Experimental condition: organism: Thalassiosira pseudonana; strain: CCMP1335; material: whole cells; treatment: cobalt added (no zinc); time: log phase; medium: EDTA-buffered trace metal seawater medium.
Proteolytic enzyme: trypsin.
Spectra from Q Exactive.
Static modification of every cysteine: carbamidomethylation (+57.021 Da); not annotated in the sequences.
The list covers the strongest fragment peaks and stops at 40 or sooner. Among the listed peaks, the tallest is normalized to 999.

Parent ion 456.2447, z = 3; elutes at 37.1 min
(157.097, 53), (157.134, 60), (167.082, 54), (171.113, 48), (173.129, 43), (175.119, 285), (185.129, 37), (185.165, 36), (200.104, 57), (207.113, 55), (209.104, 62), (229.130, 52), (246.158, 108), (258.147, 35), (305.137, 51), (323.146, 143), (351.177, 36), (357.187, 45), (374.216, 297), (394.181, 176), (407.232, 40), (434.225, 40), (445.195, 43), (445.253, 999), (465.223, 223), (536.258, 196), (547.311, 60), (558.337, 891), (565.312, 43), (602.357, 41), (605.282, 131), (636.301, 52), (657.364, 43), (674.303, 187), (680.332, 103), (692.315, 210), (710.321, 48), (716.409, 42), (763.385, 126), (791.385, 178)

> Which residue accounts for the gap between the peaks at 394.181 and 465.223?
The peaks are 71.042 apart, matching alanine (A) with residue mass 71.037.

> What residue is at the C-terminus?
The residue is arginine (R).

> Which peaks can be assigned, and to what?
175.119 = y1+; 246.158 = y2+; 374.216 = y3+; 445.253 = y4+; 558.337 = y5+; 323.146 = b3+; 394.181 = b4+; 465.223 = b5+; 536.258 = b6+; 710.321 = b8+; 229.130 = y2-NH3+; 357.187 = y3-NH3+; 407.232 = y8-H2O++; 305.137 = b3-H2O+; 605.282 = b7-H2O+; 692.315 = b8-H2O+; 791.385 = b9-H2O+; 157.134 = internal IA-CO; 185.129 = internal IA; 200.104 = internal AQ; 209.104 = internal AH; 351.177 = internal AHAA

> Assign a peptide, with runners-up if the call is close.
NAHAAASSVIAQAR
Confidence in the match: 99%